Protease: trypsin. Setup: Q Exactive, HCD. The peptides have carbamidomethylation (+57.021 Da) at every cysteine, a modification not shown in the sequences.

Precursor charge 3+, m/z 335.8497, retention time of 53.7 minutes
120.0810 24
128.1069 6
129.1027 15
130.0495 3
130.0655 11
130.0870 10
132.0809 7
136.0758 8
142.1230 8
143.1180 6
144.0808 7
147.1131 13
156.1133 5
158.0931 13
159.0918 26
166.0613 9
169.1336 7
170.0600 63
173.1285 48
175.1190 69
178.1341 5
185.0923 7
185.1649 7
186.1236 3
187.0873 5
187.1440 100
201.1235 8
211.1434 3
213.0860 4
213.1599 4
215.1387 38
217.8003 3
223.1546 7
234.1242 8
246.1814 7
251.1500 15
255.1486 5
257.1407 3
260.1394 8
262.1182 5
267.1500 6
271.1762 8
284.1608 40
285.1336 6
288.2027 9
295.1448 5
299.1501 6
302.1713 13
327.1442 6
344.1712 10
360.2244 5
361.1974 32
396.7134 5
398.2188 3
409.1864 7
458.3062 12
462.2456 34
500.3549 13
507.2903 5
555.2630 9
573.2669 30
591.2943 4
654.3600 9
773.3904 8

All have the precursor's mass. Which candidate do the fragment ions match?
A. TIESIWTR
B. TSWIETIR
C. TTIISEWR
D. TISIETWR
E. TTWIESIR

Option D.

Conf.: 0.99
Peak assignments: 158.0931: y1-NH3 | 159.0918: immonium W | 173.1285: int IS-CO | 175.1190: y1 | 187.1440: a2 | 201.1235: int IS | 215.1387: b2 | 284.1608: b3-H2O | 302.1713: b3 | 344.1712: y2-NH3 | 361.1974: y2 | 462.2456: y3 | 591.2943: y4 | 773.3904: y6-H2O